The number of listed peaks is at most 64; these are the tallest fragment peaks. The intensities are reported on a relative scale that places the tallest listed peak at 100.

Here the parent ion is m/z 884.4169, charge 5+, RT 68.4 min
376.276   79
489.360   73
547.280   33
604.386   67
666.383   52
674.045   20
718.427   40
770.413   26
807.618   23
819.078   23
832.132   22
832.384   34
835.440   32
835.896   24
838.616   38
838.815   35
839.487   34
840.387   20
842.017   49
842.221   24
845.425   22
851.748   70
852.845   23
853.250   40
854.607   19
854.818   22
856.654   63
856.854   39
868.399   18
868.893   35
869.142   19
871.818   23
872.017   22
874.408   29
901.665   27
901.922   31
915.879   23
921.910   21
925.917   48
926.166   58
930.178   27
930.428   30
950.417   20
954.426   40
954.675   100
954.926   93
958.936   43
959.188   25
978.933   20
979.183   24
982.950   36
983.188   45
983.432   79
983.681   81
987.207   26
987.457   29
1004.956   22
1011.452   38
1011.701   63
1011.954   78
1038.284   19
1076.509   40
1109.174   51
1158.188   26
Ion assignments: 376.276 (y1), 489.360 (y2), 547.280 (y7^2+), 604.386 (y3), 718.427 (y4), 915.879 (b10^2+), 1109.174 (b21^3+), 1158.188 (b22^3+)
Proposed sequence: [TMT6plex]-RES[Phospho]NLS[Phospho]DK[TMT6plex]S[Phospho]DK[TMT6plex]PNINEQNNDVM[Oxidation]NNNDLK[TMT6plex]
Chance of being right: 0.75

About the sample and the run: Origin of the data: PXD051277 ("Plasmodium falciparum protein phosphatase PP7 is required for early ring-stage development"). The sample material stems from Plasmodium falciparum 3D7. Recorded for this sample: strain: 3D7 DiCre PP7-HA:loxP; material: schizonts (saponin-lysed parasite pellet); medium: RPMI 1640 with Albumax II in human erythrocytes; extract: SMOAC phosphopeptide enrichment, basic reversed-phase fractionation; tmt channels: vehicle (DMSO) vs rapamycin-induced PP7 disruption, 5 each; fraction: fraction 4. Protease: trypsin. Spectra were recorded on Orbitrap Eclipse using CID fragmentation.